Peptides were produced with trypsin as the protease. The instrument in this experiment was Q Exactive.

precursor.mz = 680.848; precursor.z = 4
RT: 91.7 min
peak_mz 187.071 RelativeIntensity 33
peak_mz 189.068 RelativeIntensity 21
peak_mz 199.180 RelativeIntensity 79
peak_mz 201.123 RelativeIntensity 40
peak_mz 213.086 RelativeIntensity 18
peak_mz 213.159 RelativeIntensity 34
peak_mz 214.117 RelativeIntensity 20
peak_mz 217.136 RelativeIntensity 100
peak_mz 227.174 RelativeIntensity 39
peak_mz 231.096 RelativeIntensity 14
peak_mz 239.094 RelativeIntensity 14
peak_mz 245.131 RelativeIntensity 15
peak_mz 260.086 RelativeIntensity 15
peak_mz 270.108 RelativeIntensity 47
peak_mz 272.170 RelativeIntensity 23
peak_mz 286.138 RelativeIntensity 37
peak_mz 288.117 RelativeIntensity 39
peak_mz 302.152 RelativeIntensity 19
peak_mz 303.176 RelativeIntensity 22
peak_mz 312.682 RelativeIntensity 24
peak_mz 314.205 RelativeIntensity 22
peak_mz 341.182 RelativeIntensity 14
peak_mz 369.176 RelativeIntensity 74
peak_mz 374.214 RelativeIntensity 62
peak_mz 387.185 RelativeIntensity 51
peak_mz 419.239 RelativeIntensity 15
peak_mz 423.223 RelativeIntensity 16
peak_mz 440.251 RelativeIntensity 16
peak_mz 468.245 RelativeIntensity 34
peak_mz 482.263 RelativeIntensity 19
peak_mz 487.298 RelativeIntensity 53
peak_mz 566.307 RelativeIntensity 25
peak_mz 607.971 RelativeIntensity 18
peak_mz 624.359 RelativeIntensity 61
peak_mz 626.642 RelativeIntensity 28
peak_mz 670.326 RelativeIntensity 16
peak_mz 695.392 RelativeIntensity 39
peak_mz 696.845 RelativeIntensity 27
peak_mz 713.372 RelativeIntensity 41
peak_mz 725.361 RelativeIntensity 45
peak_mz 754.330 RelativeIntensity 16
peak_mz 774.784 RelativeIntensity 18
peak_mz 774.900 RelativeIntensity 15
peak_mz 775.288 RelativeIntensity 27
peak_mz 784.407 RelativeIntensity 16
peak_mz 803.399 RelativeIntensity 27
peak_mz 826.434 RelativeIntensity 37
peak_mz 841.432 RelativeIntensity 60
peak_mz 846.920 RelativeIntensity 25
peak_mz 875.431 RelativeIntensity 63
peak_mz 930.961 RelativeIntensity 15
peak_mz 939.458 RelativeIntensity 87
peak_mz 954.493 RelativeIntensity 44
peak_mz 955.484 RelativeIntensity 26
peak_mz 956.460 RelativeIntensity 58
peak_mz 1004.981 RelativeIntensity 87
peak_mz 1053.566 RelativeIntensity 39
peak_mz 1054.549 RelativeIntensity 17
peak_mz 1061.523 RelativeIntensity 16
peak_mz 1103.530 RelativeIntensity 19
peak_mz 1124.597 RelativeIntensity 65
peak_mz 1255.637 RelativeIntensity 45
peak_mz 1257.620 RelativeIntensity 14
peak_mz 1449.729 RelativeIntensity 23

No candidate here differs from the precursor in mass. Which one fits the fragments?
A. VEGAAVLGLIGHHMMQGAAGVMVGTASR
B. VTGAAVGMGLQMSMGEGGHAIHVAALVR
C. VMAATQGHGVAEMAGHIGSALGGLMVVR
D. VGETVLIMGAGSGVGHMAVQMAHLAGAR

D
The b and y ions that match come to 1 for A, 1 for B, 1 for C and 25 for D.

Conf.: 99%
Fragment annotation:
303.176,y3+
374.214,y4+
487.298,y5+
624.359,y6+
312.682,y6++
695.392,y7+
826.434,y8+
954.493,y9+
1053.566,y10+
1124.597,y11+
1255.637,y12+
696.845,y13++
1449.729,y14+
725.361,y14++
774.900,y15++
803.399,y16++
846.920,y17++
875.431,y18++
939.458,y20++
626.642,y20+++
1004.981,y21++
670.326,y21+++
1061.523,y22++
286.138,b3+
387.185,b4+
930.961,y20-NH3++
369.176,b4-H2O+
468.245,b5-H2O+
187.071,internal-GE
189.068,internal-MG
199.180,internal-LI-CO
201.123,internal-TV
213.086,internal-ET-H2O
213.159,internal-VL
214.117,internal-GVG
217.136,internal-IM-CO
227.174,internal-LI
231.096,internal-ET
245.131,internal-IM
270.108,internal-GET-H2O
288.117,internal-GET
302.152,internal-IMG
314.205,internal-TVL